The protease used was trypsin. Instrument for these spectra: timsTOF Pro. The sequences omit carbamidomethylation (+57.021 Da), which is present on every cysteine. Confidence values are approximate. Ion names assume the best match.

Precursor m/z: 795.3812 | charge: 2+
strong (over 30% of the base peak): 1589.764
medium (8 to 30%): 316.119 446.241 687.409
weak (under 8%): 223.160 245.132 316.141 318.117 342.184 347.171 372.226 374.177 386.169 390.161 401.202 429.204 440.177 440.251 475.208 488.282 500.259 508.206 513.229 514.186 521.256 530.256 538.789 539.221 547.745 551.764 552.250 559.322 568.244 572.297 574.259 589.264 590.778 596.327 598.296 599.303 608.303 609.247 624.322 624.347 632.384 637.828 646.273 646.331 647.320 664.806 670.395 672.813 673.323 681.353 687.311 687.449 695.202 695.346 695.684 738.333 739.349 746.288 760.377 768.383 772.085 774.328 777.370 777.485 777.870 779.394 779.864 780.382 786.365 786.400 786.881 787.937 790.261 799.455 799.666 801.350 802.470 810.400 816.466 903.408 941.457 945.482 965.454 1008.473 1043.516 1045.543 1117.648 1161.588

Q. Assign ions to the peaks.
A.
446.24	y4
559.32	y5
687.41	y6
816.47	y7
945.48	y8
1161.59	y10
637.83	y11++
695.35	y12++
316.12	b3
429.20	b4
530.26	b5
774.33	b7
670.40	y6-NH3
799.46	y7-NH3
1043.52	y9-NH3
572.30	y10-H2O++
786.40	parent-H2O++
786.88	parent-NH3++
342.18	LNN internal

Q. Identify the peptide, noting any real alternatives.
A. AEDLTDEEKLNNAK
Conf.: high

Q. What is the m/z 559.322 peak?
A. Identity of m/z 559.322: y5 - the last 5 residues (LNNAK), charge 1+.

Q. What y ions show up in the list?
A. y4, y5, y6, y7, y8, y10, y11 and y12.

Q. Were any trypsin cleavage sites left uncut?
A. Yes, 1: after K9.